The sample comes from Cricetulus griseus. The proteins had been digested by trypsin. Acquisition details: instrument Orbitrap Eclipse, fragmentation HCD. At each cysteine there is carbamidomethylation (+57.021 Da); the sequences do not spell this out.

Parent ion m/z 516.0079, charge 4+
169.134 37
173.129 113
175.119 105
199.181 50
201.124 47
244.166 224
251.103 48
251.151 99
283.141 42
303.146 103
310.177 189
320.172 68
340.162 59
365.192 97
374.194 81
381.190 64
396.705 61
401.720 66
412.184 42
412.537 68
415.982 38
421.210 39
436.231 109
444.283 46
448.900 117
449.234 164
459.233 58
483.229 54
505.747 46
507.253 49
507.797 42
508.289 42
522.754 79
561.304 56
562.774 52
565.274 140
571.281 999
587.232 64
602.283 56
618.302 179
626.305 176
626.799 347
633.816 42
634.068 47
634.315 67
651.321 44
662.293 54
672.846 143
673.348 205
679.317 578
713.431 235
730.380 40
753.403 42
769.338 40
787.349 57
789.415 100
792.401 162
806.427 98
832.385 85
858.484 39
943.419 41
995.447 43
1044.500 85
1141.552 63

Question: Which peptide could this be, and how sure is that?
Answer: IHNAENIQPGEQKYEYK (prob. 99%)

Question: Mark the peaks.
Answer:
310.177	y2
602.283	y4
730.380	y5
1044.500	y8
522.754	y8++
1141.552	y9
571.281	y9++
381.190	y9+++
251.151	b2
365.192	b3
436.231	b4
565.274	b5
283.141	b5++
679.317	b6
340.162	b6++
792.401	b7
396.705	b7++
421.210	y3-H2O
626.305	y10-H2O++
626.799	y10-NH3++
662.293	b6-NH3
651.321	a6
412.184	QPGE internal

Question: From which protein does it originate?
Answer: Eukaryotic translation initiation factor 4 gamma 1 isoform 1 (H671_4g11665, A0A061I4T0), residues 593 to 609; the same sequence is also encoded elsewhere (other genes: 1).

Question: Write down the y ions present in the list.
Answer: y2, y4, y5, y8 and y9.